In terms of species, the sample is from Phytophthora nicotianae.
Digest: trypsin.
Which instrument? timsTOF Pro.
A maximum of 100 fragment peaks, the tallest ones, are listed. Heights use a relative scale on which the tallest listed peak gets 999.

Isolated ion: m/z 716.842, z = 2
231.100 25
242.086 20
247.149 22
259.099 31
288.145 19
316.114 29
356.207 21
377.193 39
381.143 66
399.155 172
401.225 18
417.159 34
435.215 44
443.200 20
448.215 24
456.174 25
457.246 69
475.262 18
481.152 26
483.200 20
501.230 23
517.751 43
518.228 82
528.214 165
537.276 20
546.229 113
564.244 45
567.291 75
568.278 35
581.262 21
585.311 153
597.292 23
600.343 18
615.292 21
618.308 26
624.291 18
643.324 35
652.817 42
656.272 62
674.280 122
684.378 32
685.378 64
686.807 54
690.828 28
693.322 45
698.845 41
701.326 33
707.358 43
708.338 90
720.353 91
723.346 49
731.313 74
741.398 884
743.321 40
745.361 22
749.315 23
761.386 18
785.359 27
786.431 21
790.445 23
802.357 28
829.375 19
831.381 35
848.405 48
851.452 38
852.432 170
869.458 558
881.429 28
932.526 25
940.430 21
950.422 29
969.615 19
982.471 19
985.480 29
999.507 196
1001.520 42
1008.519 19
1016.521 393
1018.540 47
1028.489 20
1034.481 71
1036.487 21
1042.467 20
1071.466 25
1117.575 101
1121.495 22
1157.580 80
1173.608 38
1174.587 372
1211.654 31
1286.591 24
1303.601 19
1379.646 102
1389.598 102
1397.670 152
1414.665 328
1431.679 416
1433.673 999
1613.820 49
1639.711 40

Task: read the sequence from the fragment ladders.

A precursor at m/z 716.842 with charge 2+ means a neutral mass of 1431.669 Da.

The y series is read from the C-terminus and starts from water plus a proton (19.018):
y? 457.246: +438.228 = an unread stretch
y? 585.311: +128.065 = Q
y? 684.378: +99.067 = V
y? 741.398: +57.020 = G
y? 869.458: +128.060 = Q
y? 1016.521: +147.063 = F
y? 1117.575: +101.054 = T
y? 1174.587: +57.012 = G
Between the last y ion and the whole peptide (MH+): 258.09 = maybe E + E

The b-ion series, read from the N-terminus, with a start of 1.007 (one proton):
b2 259.099: +258.092 = maybe E + E
b3 316.114: +57.015 = G
b4 417.159: +101.045 = T
b5 564.244: +147.085 = F
b7 749.315: +185.071 = a gap consistent with A + N, or G + Q
b? 1286.591: +537.276 = an unread stretch
Between the last b ion and the whole peptide (MH+ - H2O): 128.08 = K

Joining the ladders at b 1286.591 and y 457.246: 310.15 = an unread stretch

Result: <gap 258.092>GTFQGVQ<gap 310.15>K, incomplete where a mass is shown.

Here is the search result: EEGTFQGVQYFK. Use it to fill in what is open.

EE accounts for the 258.092 gap (calc. 258.085).
YF accounts for the 310.15 gap (calc. 310.132).
Whole peptide: calculated 1431.667 Da, measured 1431.669.

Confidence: 99%
Fragment ions:
mz,ion
231.10,a2
259.10,b2
316.11,b3
399.16,b4-H2O
417.16,b4
457.25,y3
546.23,b5-H2O
564.24,b5
568.28,y4-NH3
585.31,y4
643.32,y11-H2O²⁺
674.28,b6-H2O
684.38,y5
708.34,precursor-NH3²⁺
731.31,b7-H2O
741.40,y6
749.32,b7
852.43,y7-NH3
869.46,y7
999.51,y8-NH3
1016.52,y8
1117.58,y9
1121.50,b10-H2O
1157.58,y10-NH3
1174.59,y10
1286.59,b11